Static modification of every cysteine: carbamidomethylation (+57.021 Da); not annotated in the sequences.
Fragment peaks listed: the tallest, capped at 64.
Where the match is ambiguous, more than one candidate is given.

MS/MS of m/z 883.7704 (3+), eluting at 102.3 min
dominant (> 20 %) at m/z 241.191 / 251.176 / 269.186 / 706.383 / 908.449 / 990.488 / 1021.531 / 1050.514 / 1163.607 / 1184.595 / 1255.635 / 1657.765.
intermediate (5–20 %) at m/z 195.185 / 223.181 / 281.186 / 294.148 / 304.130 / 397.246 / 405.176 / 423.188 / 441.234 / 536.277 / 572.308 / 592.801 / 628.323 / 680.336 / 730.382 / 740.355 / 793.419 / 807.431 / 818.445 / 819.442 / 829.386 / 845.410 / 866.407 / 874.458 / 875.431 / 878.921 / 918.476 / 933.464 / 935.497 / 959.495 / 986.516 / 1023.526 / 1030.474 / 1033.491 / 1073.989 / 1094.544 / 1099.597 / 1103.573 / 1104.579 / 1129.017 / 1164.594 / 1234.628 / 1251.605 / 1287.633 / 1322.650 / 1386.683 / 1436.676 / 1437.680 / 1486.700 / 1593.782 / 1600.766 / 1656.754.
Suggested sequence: [+42.0106]-AATTGHVIDIYACALDQTGLLEM[+15.9949]K
Certainty: 40%
Precursor neutral mass: 2648.289 Da
Assignments:
m/z 1021.531: b10
m/z 908.449: b9
m/z 1050.514: y9
m/z 1255.635: b12
m/z 1184.595: b11
m/z 706.383: y6
m/z 1163.607: y10
m/z 536.277: y4
m/z 294.148: y2
m/z 807.431: y7
m/z 680.336: b7
m/z 1094.544: y19-H2O(2+)
m/z 592.801: b11(2+)
m/z 935.497: y8
m/z 1234.628: y11
m/z 986.516: y9-CH4SO
m/z 793.419: b8
m/z 628.323: b12(2+)
m/z 423.188: y3
m/z 405.176: y3-H2O
m/z 1486.700: b14
m/z 1099.597: y10-CH4SO
m/z 1033.491: y9-NH3

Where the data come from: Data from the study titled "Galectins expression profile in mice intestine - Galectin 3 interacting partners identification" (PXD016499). Source species: Mus musculus. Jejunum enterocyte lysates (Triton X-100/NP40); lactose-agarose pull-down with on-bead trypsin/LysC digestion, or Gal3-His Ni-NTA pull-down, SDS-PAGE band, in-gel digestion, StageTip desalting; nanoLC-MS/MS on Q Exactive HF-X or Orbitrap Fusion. Sample conditions: strain: C57BL/6; material: jejunum enterocytes. Proteins were proteolysed with trypsin. Spectra were acquired by HCD fragmentation.